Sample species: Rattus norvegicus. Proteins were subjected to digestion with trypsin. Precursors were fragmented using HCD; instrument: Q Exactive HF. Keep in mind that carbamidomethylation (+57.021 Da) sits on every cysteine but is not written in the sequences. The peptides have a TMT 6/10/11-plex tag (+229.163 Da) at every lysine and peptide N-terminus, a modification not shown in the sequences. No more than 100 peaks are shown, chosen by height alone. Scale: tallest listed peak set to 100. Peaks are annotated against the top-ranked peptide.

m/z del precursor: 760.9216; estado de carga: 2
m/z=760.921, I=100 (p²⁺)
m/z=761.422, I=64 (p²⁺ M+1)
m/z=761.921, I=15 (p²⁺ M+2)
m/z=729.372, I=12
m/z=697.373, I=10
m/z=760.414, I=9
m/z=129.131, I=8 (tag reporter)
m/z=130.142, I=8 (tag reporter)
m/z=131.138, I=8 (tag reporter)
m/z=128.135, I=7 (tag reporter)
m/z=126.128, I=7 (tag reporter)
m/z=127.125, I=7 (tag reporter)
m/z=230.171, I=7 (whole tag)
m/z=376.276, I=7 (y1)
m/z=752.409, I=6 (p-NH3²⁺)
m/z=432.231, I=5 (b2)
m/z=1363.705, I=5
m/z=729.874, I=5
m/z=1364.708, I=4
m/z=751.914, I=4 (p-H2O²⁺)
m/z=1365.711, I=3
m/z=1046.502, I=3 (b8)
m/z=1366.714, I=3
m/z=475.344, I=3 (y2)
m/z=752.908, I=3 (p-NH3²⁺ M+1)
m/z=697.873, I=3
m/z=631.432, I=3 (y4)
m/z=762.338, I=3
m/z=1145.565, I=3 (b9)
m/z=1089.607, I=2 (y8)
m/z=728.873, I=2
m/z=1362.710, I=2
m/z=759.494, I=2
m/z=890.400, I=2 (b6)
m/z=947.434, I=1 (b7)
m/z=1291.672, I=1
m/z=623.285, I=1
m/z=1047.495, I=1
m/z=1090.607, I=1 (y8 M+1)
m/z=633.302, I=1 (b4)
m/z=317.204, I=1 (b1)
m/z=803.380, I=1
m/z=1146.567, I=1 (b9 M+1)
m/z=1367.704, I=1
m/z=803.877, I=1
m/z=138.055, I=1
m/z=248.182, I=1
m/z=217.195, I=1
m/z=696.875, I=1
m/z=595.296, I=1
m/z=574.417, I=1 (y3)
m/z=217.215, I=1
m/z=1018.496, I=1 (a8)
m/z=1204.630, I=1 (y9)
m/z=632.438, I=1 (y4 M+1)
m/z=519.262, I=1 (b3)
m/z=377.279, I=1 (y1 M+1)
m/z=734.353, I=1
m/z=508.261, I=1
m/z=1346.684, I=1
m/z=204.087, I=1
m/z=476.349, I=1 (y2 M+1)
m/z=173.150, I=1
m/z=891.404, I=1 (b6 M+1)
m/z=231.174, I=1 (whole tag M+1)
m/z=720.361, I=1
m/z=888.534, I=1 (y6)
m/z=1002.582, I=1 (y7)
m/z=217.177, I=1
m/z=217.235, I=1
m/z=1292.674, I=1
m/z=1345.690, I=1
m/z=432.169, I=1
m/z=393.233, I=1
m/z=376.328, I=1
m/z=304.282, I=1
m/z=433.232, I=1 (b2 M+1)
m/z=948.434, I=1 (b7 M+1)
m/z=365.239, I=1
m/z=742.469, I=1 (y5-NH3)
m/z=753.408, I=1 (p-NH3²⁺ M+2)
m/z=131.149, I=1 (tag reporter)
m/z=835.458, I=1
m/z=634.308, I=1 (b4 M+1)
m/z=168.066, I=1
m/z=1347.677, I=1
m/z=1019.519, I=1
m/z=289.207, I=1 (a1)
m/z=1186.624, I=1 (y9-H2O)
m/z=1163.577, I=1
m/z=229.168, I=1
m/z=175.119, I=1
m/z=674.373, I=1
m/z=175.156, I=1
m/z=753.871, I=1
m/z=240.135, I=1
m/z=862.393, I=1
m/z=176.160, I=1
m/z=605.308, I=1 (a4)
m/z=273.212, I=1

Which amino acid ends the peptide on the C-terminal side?
K, that is, lysine.

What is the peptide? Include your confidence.
SDSNEQGVVK - 0.99

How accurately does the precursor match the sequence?
Referenced to the computed m/z of 760.9197, the error is +2.5 ppm.